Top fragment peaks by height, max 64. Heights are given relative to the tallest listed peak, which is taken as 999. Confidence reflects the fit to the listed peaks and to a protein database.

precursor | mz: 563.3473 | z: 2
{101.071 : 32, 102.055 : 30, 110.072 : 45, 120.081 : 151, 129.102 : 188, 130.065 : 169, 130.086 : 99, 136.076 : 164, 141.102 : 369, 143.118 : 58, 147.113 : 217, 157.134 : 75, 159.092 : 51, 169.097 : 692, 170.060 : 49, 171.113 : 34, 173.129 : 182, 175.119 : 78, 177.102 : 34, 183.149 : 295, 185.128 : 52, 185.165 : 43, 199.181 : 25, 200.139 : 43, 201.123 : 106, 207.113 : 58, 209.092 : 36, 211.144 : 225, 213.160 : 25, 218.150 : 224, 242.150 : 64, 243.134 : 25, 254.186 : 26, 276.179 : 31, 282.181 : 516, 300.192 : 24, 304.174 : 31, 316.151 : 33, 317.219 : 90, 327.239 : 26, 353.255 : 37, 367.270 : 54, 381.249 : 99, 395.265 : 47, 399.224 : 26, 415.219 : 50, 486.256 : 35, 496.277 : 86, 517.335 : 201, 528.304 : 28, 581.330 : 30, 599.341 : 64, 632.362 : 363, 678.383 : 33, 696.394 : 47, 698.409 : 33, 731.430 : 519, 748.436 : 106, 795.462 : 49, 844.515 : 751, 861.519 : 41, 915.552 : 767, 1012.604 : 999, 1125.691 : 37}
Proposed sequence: IPALVDSLVAK
Probability: 99%
Matched intensity: 82%
Precursor neutral mass: 1124.680 Da
Identified fragments:
{101.071 : 32 [none], 102.055 : 30 [none], 110.072 : 45 [none], 120.081 : 151 [none], 129.102 : 188 [y1-18], 130.065 : 169 [none], 130.086 : 99 [y1-17], 136.076 : 164 [none], 141.102 : 369 [int. PA-28], 143.118 : 58 [int. VA-28], 147.113 : 217 [y1], 157.134 : 75 [int. AL-28], 159.092 : 51 [none], 169.097 : 692 [int. PA], 170.060 : 49 [none], 171.113 : 34 [int. VA], 173.129 : 182 [none], 175.119 : 78 [none], 177.102 : 34 [none], 183.149 : 295 [a2], 185.128 : 52 [int. AL], 185.165 : 43 [int. LV-28], 199.181 : 25 [none], 200.139 : 43 [y2-18], 201.123 : 106 [y2-17], 207.113 : 58 [none], 209.092 : 36 [none], 211.144 : 225 [b2], 213.160 : 25 [int. LV], 218.150 : 224 [y2], 242.150 : 64 [none], 243.134 : 25 [none], 254.186 : 26 [a3], 276.179 : 31 [none], 282.181 : 516 [b3], 300.192 : 24 [y3-17], 304.174 : 31 [none], 316.151 : 33 [int. DSL], 317.219 : 90 [y3], 327.239 : 26 [none], 353.255 : 37 [none], 367.270 : 54 [a4], 381.249 : 99 [int. PALV], 395.265 : 47 [b4], 399.224 : 26 [int. ALVD], 415.219 : 50 [int. LVDS], 486.256 : 35 [none], 496.277 : 86 [int. PALVD], 517.335 : 201 [y5], 528.304 : 28 [none], 581.330 : 30 [none], 599.341 : 64 [none], 632.362 : 363 [y6], 678.383 : 33 [b7-18], 696.394 : 47 [b7], 698.409 : 33 [none], 731.430 : 519 [y7], 748.436 : 106 [none], 795.462 : 49 [none], 844.515 : 751 [y8], 861.519 : 41 [none], 915.552 : 767 [y9], 1012.604 : 999 [y10], 1125.691 : 37 [parent]}

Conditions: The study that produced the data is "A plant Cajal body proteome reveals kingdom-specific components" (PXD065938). Organism of origin: Nicotiana benthamiana. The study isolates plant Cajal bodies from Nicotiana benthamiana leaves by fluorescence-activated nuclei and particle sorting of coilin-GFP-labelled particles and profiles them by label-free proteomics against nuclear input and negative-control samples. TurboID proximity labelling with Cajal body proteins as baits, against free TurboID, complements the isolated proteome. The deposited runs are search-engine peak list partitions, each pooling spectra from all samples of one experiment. Digestion of the proteins employed trypsin. Where isotope peaks gave a fragment's charge, it was converted to its singly charged m/z.